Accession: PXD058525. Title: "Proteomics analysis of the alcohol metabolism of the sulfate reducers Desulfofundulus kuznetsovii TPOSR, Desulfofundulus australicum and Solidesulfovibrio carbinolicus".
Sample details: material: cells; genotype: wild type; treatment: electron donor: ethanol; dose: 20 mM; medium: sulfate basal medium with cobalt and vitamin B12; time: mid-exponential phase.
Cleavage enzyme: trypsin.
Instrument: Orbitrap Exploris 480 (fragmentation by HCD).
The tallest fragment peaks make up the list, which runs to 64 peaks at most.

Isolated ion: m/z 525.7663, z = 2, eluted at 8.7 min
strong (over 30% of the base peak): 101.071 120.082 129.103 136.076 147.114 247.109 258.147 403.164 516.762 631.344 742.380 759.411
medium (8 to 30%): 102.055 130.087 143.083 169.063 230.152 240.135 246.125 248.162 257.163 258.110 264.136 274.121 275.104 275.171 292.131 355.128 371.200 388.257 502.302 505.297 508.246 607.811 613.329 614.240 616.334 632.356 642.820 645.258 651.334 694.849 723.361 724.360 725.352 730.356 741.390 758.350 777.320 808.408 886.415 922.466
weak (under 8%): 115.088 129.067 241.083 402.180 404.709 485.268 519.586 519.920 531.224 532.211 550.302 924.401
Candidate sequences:
#1 QYQENLQK 0.99
Modifications: none
Monoisotopic mass: 1049.5142 Da
Intensity explained: 65%
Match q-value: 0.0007
From protein: Efflux transporter periplasmic adaptor subunit (C3Y92_18230, A0A4P6HUB8)
Measured neutral mass: 1049.518 Da
What each peak is:
101.07: a1+
102.06: imm(E)
129.10: y1-H2O+
130.09: y1-NH3+
136.08: imm(Y)
147.11: y1+
257.16: y2-H2O+
258.11: int QE
258.15: y2-NH3+
264.14: a2+
274.12: b2-H2O+
275.10: b2-NH3+
275.17: y2+
292.13: b2+
371.20: y6-H2O++
388.26: y3+
402.18: b3-H2O+
403.16: b3-NH3+
485.27: y4-NH3+
502.30: y4+
516.76: precursor-H2O++
531.22: b4-H2O+
532.21: b4-NH3+
613.33: y5-H2O+
631.34: y5+
645.26: b5-H2O+
741.39: y6-H2O+
742.38: y6-NH3+
758.35: b6-H2O+
759.41: y6+
886.42: b7-H2O+
922.47: y7+